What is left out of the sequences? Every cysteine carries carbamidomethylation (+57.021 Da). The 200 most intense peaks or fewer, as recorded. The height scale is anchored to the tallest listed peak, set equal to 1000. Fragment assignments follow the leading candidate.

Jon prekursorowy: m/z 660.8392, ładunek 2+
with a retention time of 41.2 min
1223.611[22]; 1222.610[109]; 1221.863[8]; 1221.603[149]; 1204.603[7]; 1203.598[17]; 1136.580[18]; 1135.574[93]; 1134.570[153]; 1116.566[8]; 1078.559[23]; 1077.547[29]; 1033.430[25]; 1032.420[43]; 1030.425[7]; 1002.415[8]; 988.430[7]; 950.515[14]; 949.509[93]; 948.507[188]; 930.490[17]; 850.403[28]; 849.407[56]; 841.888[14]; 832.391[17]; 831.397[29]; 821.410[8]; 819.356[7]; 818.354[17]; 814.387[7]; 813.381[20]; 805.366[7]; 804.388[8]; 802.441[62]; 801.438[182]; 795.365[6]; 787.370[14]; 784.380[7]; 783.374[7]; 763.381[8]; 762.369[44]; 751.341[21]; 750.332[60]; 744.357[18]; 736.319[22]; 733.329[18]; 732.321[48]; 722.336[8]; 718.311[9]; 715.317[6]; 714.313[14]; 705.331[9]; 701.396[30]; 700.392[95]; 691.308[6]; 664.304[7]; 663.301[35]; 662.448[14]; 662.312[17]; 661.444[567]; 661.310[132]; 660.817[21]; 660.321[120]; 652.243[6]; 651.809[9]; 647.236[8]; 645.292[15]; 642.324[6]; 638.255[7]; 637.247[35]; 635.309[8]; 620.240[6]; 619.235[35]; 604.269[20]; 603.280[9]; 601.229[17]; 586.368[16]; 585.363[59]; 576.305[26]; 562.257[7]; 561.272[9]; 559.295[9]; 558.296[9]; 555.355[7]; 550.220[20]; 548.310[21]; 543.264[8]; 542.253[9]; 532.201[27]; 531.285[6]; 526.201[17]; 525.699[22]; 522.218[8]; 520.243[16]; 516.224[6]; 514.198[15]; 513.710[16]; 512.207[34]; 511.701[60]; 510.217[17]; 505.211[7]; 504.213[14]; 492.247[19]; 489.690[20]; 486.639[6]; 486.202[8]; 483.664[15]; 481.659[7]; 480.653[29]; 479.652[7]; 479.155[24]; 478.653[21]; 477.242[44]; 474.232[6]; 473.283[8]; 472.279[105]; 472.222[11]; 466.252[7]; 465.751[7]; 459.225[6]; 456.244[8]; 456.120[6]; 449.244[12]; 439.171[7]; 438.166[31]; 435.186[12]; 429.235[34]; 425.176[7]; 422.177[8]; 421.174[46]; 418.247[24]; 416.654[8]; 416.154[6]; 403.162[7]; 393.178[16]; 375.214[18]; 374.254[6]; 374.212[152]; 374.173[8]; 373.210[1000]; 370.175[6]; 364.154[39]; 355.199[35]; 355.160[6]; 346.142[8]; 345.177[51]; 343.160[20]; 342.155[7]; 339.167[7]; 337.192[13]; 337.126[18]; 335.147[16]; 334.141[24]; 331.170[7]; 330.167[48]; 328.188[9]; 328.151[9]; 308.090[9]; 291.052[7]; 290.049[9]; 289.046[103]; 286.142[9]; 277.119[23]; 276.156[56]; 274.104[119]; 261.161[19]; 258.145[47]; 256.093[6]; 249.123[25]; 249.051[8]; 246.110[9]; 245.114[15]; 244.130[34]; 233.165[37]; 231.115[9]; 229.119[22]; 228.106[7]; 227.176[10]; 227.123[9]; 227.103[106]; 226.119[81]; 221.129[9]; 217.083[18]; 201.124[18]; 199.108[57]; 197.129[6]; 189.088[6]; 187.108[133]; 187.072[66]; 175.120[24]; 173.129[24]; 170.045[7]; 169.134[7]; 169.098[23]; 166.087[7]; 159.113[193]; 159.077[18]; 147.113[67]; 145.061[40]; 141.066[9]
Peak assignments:
- y1+ +K, 147.11
- y2+ +E, 276.16
- y3+ +P, 373.21
- y4+ +V, 472.28
- y5+ +L, 585.36
- y6+ +D, 700.39
- y7+ +T, 801.44
- y8+ +F, 948.51
- y9+ +E, 1077.55
- y10+ +G, 1134.57
- y11+ +S, 1221.60
- b2+ +VS, 187.11
- b3+ +G, 244.13
- b5+ +EF, 520.24
- b7+ +TD, 736.32
- b8+ +L, 849.41
- y2-H2O+, 258.15
- y3-H2O+, 355.20
- y8-H2O+, 930.49
- y8-H2O++, 465.75
- y10-H2O+, 1116.57
- y11-H2O+, 1203.60
- b2-H2O+, 169.10
- b3-H2O+, 226.12
- b4-H2O+, 355.16
- b6-H2O+, 603.28
- b7-H2O+, 718.31
- b8-H2O+, 831.40
- a2+, 159.11
- a5+, 492.25
- a8+, 821.41
- internal-SG, 145.06
- internal-GE-CO, 159.08
- internal-VP-CO, 169.13
- internal-GE, 187.07
- internal-TD-CO, 189.09
- internal-VP, 197.13
- internal-PE-CO, 199.11
- internal-DL-CO, 201.12
- internal-TD, 217.08
- internal-FT-CO, 221.13
- internal-PE, 227.10
- internal-DL, 229.12
- internal-FT-H2O, 231.12
- internal-FT, 249.12
- internal-SGE-H2O, 256.09
- internal-SGE, 274.10
- internal-EF, 277.12
- internal-DLV, 328.19
- internal-TDL, 330.17
- internal-GEF, 334.14
- internal-FTD-H2O, 346.14
- internal-FTD, 364.15
- internal-SGEF, 421.17
- internal-TDLV, 429.24
- internal-GEFT, 435.19
- b3-H2O+ isotope, 227.12
- internal-PE isotope, 228.11
- internal-TDL isotope, 331.17
- y3+ isotope, 374.21
- y3+ 2nd isotope, 375.21
- internal-SGEF isotope, 422.18
- y8-H2O++ isotope, 466.25
- y4+ isotope, 473.28
- y5+ isotope, 586.37
- y6+ isotope, 701.40
- y7+ isotope, 802.44
- b8+ isotope, 850.40
- y8+ isotope, 949.51
- y8+ 2nd isotope, 950.52
- y9+ isotope, 1078.56
- y10+ isotope, 1135.57
- y10+ 2nd isotope, 1136.58
- y11-H2O+ isotope, 1204.60
- y11+ isotope, 1222.61
- y11+ 2nd isotope, 1223.61
First choice: VSGEFTDLVPEK
Conf.: 0.99
Competing matches: none close
Mods: none
Calculated monoisotopic mass: 1319.6609 Da
Protein match: Activator of 90 kDa heat shock protein ATPase homolog 1 (AHSA1, O95433)
Residues: 257-268
Stretches of unproven order: none

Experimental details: Sample species: Homo sapiens. Anti-FLAG M2 affinity pull-down of FLAG-hAha1-Y223E and Y223F from transfected HEK293 cells; tryptic digestion with 16O/18O labelling (forward and reverse swap); LC-MS/MS on Q Exactive. The sample: material: cells; genotype: transient expression of FLAG-hAha1 Y223E and Y223F mutants; extract: anti-FLAG immunoprecipitate; mixed pull-downs: Aha1 Y223E vs Aha1 Y223F. Acquired with HCD fragmentation.